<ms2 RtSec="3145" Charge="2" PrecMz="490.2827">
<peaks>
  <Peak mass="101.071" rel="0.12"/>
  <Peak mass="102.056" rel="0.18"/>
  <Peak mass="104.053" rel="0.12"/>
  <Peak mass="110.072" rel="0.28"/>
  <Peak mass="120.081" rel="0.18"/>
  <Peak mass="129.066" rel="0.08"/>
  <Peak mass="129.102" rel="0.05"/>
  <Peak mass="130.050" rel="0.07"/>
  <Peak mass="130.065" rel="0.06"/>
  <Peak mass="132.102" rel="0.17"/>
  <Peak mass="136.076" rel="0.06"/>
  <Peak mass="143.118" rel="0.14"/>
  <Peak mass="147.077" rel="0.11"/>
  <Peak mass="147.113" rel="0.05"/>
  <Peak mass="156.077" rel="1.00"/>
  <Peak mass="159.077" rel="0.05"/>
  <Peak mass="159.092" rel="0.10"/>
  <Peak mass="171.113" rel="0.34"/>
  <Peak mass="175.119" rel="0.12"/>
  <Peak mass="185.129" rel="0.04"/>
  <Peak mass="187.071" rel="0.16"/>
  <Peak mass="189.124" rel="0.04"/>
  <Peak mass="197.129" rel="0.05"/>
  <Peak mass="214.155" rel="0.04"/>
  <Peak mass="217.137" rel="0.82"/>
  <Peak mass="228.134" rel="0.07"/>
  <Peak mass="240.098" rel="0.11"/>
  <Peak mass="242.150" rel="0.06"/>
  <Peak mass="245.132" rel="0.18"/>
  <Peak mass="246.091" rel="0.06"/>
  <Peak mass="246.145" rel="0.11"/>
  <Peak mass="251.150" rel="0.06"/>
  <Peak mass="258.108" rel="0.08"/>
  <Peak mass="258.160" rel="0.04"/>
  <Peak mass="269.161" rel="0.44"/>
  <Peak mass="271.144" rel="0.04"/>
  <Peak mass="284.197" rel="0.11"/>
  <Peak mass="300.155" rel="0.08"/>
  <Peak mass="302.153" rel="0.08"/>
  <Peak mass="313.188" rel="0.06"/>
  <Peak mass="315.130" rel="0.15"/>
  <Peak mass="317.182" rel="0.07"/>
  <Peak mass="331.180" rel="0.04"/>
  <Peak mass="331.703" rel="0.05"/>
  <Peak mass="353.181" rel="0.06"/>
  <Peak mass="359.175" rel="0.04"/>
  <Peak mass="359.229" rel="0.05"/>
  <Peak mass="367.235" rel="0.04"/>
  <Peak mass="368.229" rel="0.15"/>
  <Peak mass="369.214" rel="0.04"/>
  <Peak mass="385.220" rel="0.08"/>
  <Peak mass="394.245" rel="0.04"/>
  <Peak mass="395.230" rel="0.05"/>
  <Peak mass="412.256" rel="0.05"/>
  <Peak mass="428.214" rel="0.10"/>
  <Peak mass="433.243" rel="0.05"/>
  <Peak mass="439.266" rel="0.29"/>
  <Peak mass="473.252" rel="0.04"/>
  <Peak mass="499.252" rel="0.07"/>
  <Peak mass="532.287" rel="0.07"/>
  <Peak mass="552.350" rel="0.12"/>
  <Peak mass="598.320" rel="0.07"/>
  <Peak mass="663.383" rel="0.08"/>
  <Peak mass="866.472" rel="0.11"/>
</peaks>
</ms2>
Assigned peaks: y1 = 156.077, y2 = 269.161, y3 = 368.229, y4 = 439.266, y5 = 552.350, y8 = 866.472, b2 = 171.113, b3 = 300.155, b4 = 428.214, y2-H2O = 251.150, y6-NH3 = 663.383, a2 = 143.118, int. IAV = 284.197, int. QIA = 313.188, int. GEQ = 315.130, int. QIAV = 412.256, immonium Q = 101.071, immonium E = 102.056, immonium H = 110.072
Top candidate: LGEQIAVIH - 0.99
Mods: none; Theoretical neutral mass: 978.5498 Da; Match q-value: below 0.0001; Species: Homo sapiens; Observed mass: 978.551 Da; Peptide ends: one end was not made by the enzyme

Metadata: The sample analysed here came from Homo sapiens. Recorded for this sample: material: brain microvessels; extract: tryptic peptides (FASP). Proteolysis: trypsin. MS/MS on Q Exactive HF, fragmentation by HCD.